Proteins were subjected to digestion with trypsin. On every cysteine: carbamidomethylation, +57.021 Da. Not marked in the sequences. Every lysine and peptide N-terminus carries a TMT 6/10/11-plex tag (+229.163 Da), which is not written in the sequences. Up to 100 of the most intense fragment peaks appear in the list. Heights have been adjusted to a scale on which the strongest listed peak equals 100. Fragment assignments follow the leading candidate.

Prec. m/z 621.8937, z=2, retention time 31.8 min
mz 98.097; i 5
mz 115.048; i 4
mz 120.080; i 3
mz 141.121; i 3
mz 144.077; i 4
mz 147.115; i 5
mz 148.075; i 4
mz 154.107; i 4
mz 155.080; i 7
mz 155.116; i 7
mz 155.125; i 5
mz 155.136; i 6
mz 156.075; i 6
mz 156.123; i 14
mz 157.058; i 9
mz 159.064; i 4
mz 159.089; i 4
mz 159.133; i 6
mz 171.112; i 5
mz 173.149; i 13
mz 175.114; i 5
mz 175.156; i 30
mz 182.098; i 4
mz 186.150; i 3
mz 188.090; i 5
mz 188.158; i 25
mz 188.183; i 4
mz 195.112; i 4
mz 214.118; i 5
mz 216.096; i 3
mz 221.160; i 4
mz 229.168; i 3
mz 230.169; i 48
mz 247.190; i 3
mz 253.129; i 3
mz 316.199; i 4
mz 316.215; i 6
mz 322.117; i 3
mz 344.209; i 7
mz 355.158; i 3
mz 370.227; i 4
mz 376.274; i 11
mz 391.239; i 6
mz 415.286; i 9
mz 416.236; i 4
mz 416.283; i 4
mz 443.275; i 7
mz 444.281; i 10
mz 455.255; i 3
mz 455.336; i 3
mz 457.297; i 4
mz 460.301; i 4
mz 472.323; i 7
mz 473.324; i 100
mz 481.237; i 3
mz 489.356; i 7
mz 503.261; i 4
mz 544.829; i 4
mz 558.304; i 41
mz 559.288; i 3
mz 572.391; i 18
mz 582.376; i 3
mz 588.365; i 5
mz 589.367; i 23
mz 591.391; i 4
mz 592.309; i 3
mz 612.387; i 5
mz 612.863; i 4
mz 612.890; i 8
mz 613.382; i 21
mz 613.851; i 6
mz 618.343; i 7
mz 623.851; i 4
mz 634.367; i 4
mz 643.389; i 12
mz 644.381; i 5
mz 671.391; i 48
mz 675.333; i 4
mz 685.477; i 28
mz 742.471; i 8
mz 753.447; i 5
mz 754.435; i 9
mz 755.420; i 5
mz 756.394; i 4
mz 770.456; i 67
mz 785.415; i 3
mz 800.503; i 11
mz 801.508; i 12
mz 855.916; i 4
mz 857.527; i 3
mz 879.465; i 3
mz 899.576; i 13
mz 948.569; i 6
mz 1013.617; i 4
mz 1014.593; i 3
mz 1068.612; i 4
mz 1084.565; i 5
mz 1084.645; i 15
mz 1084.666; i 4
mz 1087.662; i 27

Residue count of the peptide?
Length: 7 residues.

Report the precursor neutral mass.
The neutral mass is 1241.773 Da, from (m/z − 1.00728) × 2.

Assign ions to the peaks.
cleaved tag 230.169 | a1 316.215 | b1 344.209 | y1 376.274 | a2 415.286 | b2 443.275 | y2 473.324 | b3 558.304 | y3 572.391 | p-H2O^2 612.890 | p-NH3^2 613.382 | a4 643.389 | b4 671.391 | y4 685.477 | b5 770.456 | y5 800.503 | y6 899.576

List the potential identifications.
NVDLVPK, almost certain, 99%